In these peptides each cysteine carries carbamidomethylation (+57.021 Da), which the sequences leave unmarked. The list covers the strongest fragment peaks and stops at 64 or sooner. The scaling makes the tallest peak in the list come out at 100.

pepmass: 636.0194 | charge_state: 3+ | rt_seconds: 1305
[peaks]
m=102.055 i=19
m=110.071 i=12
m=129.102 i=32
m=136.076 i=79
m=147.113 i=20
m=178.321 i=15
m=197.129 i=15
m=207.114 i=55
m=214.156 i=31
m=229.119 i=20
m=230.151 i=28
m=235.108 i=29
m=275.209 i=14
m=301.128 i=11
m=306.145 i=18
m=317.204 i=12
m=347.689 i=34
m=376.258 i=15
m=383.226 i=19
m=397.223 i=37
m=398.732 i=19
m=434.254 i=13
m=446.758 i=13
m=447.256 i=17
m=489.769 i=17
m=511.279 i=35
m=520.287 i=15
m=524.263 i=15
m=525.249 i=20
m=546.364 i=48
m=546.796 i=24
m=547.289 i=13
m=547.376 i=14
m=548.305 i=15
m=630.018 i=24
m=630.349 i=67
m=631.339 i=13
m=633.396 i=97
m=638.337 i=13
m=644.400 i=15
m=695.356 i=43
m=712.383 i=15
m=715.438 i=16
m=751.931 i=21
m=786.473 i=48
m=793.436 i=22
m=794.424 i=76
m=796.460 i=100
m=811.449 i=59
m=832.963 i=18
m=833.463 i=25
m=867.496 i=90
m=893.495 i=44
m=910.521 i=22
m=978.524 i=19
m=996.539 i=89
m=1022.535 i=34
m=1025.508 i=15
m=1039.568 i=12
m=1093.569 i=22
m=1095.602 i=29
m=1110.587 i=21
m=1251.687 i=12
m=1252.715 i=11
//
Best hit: QLYHLGVVEAYSGLTKK - 0.99
Modified residues: none
Calculated monoisotopic mass: 1905.0360 Da
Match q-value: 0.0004
Species: Homo sapiens
Measured neutral mass: 1905.036 Da
Order taken from the database: Q1-L2, Y3-L5, G13-L14
Annotated peaks:
- E immonium, 102.055
- H immonium, 110.071
- y1-H2O, 129.102
- Y immonium, 136.076
- y1, 147.113
- int. AY-CO, 207.114
- a2, 214.156
- int. VE, 229.119
- int. TK, 230.151
- int. AY, 235.108
- y2, 275.209
- int. YH, 301.128
- y6++, 317.204
- b6-H2O++, 347.689
- y3, 376.258
- b7-H2O++, 397.223
- y7++, 398.732
- y8++, 434.254
- b8-H2O++, 446.758
- b8-NH3++, 447.256
- y9-H2O++, 489.769
- b9-H2O++, 511.279
- b9++, 520.287
- b4-H2O, 524.263
- b4-NH3, 525.249
- y5, 546.364
- b10-H2O++, 546.796
- b10-NH3++, 547.289
- y10++, 548.305
- parent-H2O+++, 630.018
- parent-NH3+++, 630.349
- y6, 633.396
- b5-NH3, 638.337
- b6-NH3, 695.356
- b6, 712.383
- b7-H2O, 793.436
- b7-NH3, 794.424
- y7, 796.460
- b7, 811.449
- y15++, 832.963
- y15++ isotope, 833.463
- y8, 867.496
- b8-NH3, 893.495
- b8, 910.521
- y9-H2O, 978.524
- y9, 996.539
- b9-NH3, 1022.535
- b9, 1039.568
- b10-NH3, 1093.569
- y10, 1095.602
- b10, 1110.587
- y12, 1251.687

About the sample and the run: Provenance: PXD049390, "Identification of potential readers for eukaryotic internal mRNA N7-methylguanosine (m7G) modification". Sample species: Homo sapiens. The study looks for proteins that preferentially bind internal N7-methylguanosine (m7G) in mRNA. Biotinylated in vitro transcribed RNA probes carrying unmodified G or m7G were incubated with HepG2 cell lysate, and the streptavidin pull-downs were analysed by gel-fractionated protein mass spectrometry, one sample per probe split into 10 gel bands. Conditions of this sample: strain: HepG2; material: cell lysate; extract: biotinylated RNA probe streptavidin pull-down; fraction: gel band 03. The digest was prepared with trypsin. Measured on Orbitrap Fusion Lumos.